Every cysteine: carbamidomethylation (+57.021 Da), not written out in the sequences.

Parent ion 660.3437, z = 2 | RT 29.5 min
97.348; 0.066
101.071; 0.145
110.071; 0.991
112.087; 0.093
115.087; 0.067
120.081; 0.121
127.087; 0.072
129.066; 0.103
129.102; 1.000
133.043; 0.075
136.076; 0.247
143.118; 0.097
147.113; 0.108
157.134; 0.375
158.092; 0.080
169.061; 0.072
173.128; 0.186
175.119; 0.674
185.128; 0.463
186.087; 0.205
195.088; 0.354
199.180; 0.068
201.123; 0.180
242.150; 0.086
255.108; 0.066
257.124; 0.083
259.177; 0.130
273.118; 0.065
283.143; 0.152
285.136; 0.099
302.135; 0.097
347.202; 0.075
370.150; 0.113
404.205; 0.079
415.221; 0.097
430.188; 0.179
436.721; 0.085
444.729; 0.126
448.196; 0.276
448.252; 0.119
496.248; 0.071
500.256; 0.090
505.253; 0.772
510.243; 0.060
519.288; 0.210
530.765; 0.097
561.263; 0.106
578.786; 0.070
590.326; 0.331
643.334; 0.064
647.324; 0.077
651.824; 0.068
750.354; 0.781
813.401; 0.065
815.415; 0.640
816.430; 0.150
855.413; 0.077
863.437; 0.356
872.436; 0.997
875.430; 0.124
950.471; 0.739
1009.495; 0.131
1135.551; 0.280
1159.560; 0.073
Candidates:
* LAGQSLCAATTAR (prob. 99%)
Modified residues: only the fixed ones; Matched intensity: 49%; Bonds covered: 10 of 12; Species: Moorella thermoacetica; Observed mass: 1318.673 Da
Ion assignments:
175.119	y1
347.202	y3
448.252	y4
519.288	y5
590.326	y6
750.354	y7
863.437	y8
950.471	y9
1135.551	y11
185.128	b2
242.150	b3
872.436	b9
158.092	y1-NH3
530.765	y10-H2O 2+
157.134	a2
651.824	parent-NH3 2+
129.066	int(AG)
173.128	int(SL-CO)
186.087	int(GQ)
201.123	int(SL)
255.108	int(GQS-H2O)
257.124	int(AGQ)
273.118	int(GQS)
101.071	Imm-Q
112.087	Imm-R-NH3
133.043	Imm-C(cam)
Probable co-eluting peptide: YFHGPAFSTHR [z=2] - b3 448.196, y4 500.256, y5 647.324, y7 815.415, y9 1009.495

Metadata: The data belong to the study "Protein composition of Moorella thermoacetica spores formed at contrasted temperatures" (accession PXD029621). The sample was obtained from Moorella thermoacetica ATCC 39073. Experimental condition: strain: ATCC 39073; material: spores; treatment: sporulation at 55 °C; medium: meat liver agar; extract: total spore protein extract. The enzyme used for digestion was trypsin. Acquisition: HCD on Exactive Plus.